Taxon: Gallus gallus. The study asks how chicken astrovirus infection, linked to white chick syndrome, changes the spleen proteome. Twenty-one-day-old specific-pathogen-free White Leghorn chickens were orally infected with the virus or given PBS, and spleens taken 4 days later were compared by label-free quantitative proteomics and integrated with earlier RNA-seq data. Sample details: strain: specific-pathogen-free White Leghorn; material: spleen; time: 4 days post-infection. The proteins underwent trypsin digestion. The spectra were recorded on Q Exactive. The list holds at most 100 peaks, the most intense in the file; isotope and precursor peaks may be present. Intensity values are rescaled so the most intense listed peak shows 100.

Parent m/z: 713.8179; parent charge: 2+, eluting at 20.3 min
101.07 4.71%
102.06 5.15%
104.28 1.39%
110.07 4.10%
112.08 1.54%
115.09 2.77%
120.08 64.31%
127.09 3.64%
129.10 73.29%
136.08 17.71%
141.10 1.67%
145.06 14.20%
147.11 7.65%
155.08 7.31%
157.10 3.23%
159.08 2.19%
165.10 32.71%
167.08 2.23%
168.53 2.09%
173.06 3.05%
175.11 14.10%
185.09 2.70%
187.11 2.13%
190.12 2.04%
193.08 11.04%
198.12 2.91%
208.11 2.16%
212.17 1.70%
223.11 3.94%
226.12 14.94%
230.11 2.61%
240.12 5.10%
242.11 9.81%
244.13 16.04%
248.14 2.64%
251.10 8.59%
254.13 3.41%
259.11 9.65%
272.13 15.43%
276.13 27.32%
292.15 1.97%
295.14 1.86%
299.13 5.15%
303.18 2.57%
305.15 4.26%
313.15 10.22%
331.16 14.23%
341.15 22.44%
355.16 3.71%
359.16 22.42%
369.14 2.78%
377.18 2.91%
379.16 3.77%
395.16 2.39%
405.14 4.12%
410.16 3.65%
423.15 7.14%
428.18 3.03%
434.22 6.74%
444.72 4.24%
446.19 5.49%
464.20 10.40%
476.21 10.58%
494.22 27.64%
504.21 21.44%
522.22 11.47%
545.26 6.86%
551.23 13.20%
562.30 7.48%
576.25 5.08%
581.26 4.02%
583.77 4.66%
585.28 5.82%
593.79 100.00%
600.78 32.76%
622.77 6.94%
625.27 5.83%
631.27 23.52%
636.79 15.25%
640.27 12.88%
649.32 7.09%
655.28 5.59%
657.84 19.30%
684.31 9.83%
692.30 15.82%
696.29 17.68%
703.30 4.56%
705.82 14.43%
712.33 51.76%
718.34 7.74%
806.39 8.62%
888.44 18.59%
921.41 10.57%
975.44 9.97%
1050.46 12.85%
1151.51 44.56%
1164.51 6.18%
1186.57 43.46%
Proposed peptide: FQTEDDEKTGEK, 99%
Modified residues: none | Molecular formula: C59H91N15O26 | Theoretical neutral mass: 1425.6260 Da | Error: -3.3 ppm | Matched intensity: 31% | Cleavages seen: 8 of 11 | Source protein: Protein scribble homolog (SCRIB, A0A8V0XTC7) | Position in protein: 399-410 | Measured neutral mass: 1425.621 Da
Fragment ions:
129.10: y1-18
120.08: imm F
1151.51: b10
276.13: b2
631.27: y11-18^2
341.15: int(QTE-18)
359.16: int(QTE)
640.27: y11^2
1050.46: y9
921.41: y8
259.11: b2-17
806.39: y7
147.11: y1
434.22: y4
102.06: imm E
576.25: b10^2
101.07: imm Q
377.18: b3
248.14: a2